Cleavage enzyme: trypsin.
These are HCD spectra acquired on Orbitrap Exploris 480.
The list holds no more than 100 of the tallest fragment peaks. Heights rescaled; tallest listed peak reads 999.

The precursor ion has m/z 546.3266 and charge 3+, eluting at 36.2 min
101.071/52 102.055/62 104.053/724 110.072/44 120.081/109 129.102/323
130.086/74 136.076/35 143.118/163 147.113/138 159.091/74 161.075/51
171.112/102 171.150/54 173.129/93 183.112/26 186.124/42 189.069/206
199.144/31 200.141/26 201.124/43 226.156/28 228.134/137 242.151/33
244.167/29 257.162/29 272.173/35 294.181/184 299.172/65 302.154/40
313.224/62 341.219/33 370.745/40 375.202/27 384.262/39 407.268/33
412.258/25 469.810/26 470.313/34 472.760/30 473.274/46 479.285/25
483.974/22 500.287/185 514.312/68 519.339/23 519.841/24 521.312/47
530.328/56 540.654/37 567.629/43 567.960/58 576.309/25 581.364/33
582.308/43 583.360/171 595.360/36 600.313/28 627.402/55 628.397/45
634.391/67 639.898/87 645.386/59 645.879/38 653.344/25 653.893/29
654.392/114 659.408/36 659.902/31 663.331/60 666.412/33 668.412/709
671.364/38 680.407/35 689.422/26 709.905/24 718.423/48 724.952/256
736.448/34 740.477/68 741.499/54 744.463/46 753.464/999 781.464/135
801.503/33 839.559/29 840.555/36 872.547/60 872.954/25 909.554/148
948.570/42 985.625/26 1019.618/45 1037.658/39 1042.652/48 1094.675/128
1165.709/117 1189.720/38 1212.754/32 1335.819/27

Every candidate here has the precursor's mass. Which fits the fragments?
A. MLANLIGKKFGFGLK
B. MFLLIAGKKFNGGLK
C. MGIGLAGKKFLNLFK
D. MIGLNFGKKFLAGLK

Choose C, MGIGLAGKKFLNLFK.

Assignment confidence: near certain
Marked peaks: y1 +K (147.11); y2 +F (294.18); y3 +L (407.27); y4 +N (521.31); y5 +L (634.39); y6 +F (781.46); y7 +K (909.55); y8 +K (1037.66); y8^2 (519.34); y9 +G (1094.68); y10 +A (1165.71); y10^2 (583.36); y11^2 +L (639.90); y12 +G (1335.82); y12^2 (668.41); y13^2 +I (724.95); y14^2 +G (753.46); b2 +MG (189.07); b3 +I (302.15); b7 (600.31); y1-H2O (129.10); y1-NH3 (130.09); y12-NH3^2 (659.90); b7-H2O (582.31); a2 (161.08); precursor-NH3^3 (540.65); int. GI-CO (143.12); int. GI (171.11); int. GK (186.12); int. LN-CO (200.14); int. LN (228.13); int. GLA (242.15); int. AGK (257.16); int. GLAG (299.17); int. LNL (341.22); int. FLN (375.20); imm(M) (104.05); imm(F) (120.08); y8^2 iso1 (519.84)